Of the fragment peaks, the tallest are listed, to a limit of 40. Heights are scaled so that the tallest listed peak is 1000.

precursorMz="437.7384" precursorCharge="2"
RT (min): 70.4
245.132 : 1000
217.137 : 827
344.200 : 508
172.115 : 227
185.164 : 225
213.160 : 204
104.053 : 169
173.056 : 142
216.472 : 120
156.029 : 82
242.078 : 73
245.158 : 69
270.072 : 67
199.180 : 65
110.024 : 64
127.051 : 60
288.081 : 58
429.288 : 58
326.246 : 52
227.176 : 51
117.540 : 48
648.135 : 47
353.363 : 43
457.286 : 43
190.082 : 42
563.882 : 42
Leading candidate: MIVILDNG
Conf.: 0.95
Could also be: none found
Formula: C38H67N9O12S; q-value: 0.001; Measured neutral mass: 873.462 Da; Residues whose order the peaks leave open: M1-I2, L5-D6, N7-G8
Peak annotations: 190.082 -> y2 +NG, 245.132 -> b2 +MI, 344.200 -> b3 +V, 457.286 -> b4 +I, 173.056 -> y2-17, 288.081 -> y3-17, 217.137 -> a2, 429.288 -> a4, 185.164 -> internal-IV-28, 199.180 -> internal-IL-28, 213.160 -> internal-IV, 227.176 -> internal-IL, 326.246 -> internal-IVI, 104.053 -> imm(M)

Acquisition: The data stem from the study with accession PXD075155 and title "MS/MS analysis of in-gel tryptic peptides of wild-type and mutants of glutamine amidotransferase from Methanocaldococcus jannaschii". The sample is from Methanocaldococcus jannaschii. Enzyme used for proteolysis: trypsin. The mass spectrometer was Q Exactive HF.